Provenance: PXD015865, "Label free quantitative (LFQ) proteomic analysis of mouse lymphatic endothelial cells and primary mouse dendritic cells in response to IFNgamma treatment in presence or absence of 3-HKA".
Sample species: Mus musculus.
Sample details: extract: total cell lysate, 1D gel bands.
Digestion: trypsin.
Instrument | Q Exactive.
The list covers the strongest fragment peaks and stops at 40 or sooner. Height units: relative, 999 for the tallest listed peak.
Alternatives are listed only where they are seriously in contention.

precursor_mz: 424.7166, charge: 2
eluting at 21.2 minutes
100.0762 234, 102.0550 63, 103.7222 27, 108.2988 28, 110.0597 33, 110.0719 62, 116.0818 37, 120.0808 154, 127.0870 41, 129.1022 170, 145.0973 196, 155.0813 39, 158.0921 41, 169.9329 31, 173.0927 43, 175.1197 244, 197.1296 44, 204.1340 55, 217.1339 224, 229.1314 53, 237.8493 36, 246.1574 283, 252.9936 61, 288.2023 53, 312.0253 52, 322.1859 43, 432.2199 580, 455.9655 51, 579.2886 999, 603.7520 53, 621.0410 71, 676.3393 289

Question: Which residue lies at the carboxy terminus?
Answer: Arginine, written R.

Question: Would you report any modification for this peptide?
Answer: No modifications to list.

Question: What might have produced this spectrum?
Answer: ATPFGEAR, probability 0.98

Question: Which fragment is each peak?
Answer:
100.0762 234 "none", 102.0550 63 "imm(E)", 103.7222 27 "none", 108.2988 28 "none", 110.0597 33 "none", 110.0719 62 "none", 116.0818 37 "none", 120.0808 154 "imm(F)", 127.0870 41 "none", 129.1022 170 "none", 145.0973 196 "a2", 155.0813 39 "b2-H2O", 158.0921 41 "y1-NH3", 169.9329 31 "none", 173.0927 43 "b2", 175.1197 244 "y1", 197.1296 44 "none", 204.1340 55 "none", 217.1339 224 "none", 229.1314 53 "y2-NH3", 237.8493 36 "none", 246.1574 283 "y2", 252.9936 61 "none", 288.2023 53 "none", 312.0253 52 "none", 322.1859 43 "none", 432.2199 580 "y4", 455.9655 51 "none", 579.2886 999 "y5", 603.7520 53 "none", 621.0410 71 "none", 676.3393 289 "y6"

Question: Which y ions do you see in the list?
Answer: y1, y2, y4, y5 and y6.

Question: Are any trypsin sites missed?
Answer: None were missed.

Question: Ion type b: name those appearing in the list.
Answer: b2.

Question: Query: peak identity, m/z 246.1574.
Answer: Identity of m/z 246.1574: y2 - the last 2 residues (AR), charge 1+.